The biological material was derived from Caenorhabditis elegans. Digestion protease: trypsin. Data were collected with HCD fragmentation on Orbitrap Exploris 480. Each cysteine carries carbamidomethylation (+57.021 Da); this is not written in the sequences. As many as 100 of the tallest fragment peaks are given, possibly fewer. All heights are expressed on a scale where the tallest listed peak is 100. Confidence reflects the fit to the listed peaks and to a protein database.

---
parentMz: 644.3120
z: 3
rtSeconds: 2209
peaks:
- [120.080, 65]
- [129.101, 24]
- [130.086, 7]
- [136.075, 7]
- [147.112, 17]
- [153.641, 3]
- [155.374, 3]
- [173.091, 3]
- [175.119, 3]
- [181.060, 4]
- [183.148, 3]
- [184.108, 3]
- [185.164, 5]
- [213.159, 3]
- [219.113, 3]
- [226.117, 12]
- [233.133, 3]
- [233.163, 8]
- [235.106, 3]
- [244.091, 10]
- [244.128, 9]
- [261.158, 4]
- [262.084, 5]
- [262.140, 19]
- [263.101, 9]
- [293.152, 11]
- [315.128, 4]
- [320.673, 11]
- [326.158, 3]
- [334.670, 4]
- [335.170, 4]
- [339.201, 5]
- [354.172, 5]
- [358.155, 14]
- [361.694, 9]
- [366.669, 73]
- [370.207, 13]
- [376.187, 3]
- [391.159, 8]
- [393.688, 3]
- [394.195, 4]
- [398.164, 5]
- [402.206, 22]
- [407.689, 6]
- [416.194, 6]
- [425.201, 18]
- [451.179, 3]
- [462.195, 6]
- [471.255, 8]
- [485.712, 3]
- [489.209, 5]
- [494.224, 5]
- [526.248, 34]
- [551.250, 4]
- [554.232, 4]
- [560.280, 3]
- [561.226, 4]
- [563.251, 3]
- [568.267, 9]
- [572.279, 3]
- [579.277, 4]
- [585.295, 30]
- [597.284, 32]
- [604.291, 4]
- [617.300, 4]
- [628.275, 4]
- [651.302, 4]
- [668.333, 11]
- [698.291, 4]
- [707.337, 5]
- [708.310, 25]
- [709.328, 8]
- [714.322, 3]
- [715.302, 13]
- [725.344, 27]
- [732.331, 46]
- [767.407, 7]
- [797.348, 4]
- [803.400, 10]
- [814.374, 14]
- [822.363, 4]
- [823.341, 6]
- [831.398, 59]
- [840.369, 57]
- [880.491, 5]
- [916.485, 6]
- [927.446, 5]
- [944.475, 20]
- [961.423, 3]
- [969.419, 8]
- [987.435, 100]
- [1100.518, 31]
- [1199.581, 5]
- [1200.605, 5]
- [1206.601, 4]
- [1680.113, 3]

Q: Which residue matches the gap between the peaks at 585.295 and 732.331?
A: The separation is 147.036, consistent with methionine (M) with oxidation at residue mass 147.035.

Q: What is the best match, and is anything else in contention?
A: DKLNNM(ox)VLFDQATYDK
Assignment confidence: almost certain

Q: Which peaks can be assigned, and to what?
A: immonium F (120.080) | y1-H2O (129.101) | y1-NH3 (130.086) | immonium Y (136.075) | y1 (147.112) | AT internal (173.091) | VL-CO internal (185.164) | VL internal (213.159) | b2-H2O (226.117) | LF-CO internal (233.163) | FD-CO internal (235.106) | DQ internal (244.091) | b2 (244.128) | LF internal (261.158) | NM(ox) internal (262.084) | y2 (262.140) | FD internal (263.101) | b5++ (293.152) | DQA internal (315.128) | b3-H2O (339.201) | y6-H2O++ (354.172) | b6-NH3++ (358.155) | b6++ (366.669) | LFD internal (376.187) | FDQ internal (391.159) | b7-NH3++ (407.689) | y3 (425.201) | ATYD internal (451.179) | FDQA internal (462.195) | b4 (471.255) | y8-NH3++ (485.712) | LNNM(ox) internal (489.209) | y8++ (494.224) | y4 (526.248) | b5-NH3 (568.267) | y5-H2O (579.277) | b5 (585.295) | y5 (597.284) | b6-CH4SO (668.333) | y6-H2O (707.337) | y6-NH3 (708.310) | b6-H2O (714.322) | b6-NH3 (715.302) | y6 (725.344) | b6 (732.331) | a7 (803.400) | b7-NH3 (814.374) | y7-H2O (822.363) | y7-NH3 (823.341) | b7 (831.398) | y7 (840.369) | a8 (916.485) | b8-NH3 (927.446) | b8 (944.475) | y8-H2O (969.419) | y8 (987.435) | y9 (1100.518) | y10 (1199.581)

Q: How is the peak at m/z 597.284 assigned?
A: The peak at m/z 597.284 belongs to y5, i.e. the last 5 residues (ATYDK), charge 1+.